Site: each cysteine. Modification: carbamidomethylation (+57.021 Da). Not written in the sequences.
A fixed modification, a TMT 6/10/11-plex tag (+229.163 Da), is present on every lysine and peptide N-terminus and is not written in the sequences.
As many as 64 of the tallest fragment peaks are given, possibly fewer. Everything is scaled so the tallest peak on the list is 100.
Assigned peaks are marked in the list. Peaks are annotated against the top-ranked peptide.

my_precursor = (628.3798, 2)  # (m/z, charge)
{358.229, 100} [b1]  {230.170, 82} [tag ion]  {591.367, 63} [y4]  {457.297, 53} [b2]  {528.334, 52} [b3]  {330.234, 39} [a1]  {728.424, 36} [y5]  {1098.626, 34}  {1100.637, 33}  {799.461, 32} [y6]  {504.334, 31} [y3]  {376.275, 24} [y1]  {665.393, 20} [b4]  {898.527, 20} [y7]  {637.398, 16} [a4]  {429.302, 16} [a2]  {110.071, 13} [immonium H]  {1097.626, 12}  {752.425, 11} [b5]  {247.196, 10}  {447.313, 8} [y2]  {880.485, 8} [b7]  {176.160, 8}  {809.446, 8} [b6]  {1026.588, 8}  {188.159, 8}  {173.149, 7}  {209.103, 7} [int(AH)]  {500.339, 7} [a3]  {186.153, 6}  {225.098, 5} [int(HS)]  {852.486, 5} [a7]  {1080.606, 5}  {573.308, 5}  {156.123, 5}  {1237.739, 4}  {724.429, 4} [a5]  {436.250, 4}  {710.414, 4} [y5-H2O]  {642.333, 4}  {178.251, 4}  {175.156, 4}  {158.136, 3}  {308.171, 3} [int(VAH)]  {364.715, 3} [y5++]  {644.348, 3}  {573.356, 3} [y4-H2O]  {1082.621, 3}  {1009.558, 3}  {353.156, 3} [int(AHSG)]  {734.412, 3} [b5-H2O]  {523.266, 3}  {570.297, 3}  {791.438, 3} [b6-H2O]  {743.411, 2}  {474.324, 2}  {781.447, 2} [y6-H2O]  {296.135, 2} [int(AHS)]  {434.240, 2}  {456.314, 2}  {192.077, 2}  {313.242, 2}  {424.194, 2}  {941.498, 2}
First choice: QVAHSGAK
Match confidence: 0.99
Elemental formula: C49[13C]8H96N14[15N]2O15 | Calculated monoisotopic mass: 1254.7450 Da | Precursor mass error: +0.0 ppm | Backbone bonds with an ion: 7 of 7 | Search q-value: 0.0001 | Source protein: Protein O-GlcNAcase (OGA, O60502) | Location: 401-408 | Taxon: Homo sapiens | Precursor neutral mass: 1254.745 Da | Stretches of unproven order: none

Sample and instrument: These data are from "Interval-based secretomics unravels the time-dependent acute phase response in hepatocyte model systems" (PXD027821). The analysed material came from Homo sapiens. Conditions of this sample: material: secretome (cell culture supernatant). The sample was digested using trypsin. MS/MS acquired on Q Exactive.